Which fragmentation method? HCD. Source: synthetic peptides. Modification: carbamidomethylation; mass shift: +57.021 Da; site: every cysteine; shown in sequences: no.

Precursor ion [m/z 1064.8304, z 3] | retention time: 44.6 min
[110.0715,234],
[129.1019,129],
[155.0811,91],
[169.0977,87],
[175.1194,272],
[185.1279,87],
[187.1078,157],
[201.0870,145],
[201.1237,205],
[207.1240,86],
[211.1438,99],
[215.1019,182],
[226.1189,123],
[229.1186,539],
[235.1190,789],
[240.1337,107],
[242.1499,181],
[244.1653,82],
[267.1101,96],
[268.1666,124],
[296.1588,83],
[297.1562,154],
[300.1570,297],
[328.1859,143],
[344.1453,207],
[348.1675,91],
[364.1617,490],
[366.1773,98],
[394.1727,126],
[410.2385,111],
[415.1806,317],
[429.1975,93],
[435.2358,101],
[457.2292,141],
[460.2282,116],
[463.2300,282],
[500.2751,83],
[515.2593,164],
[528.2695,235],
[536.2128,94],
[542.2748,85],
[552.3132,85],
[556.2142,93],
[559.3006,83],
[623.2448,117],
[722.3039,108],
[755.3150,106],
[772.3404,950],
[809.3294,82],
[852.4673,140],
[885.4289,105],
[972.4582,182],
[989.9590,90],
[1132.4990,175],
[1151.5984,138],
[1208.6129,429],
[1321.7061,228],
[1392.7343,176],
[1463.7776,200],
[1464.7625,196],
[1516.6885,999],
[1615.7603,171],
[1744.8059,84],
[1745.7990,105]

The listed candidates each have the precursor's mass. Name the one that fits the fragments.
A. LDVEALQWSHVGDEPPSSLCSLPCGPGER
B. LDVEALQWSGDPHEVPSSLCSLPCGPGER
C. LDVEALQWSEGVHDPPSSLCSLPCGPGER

Chosen: B (LDVEALQWSGDPHEVPSSLCSLPCGPGER). Matched ions (b and y): 11 for A, 14 for B and 11 for C.

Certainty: 0.99
Annotation:
- 175.1194: y1
- 515.2593: y5
- 772.3404: y7
- 885.4289: y8
- 972.4582: y9
- 1132.4990: y10
- 1516.6885: y14
- 1615.7603: y15
- 1744.8059: y16
- 989.9590: y18^2
- 229.1186: b2
- 328.1859: b3
- 457.2292: b4
- 528.2695: b5
- 755.3150: y7-17
- 201.1237: a2
- 500.2751: a5
- 300.1570: int(VEA)
- 344.1453: int(DVE)
- 348.1675: int(HEV-18)
- 364.1617: int(PHE)
- 366.1773: int(HEV)
- 415.1806: int(DVEA)
- 463.2300: int(PHEV)
- 110.0715: Imm-H
- 1745.7990: y16 13C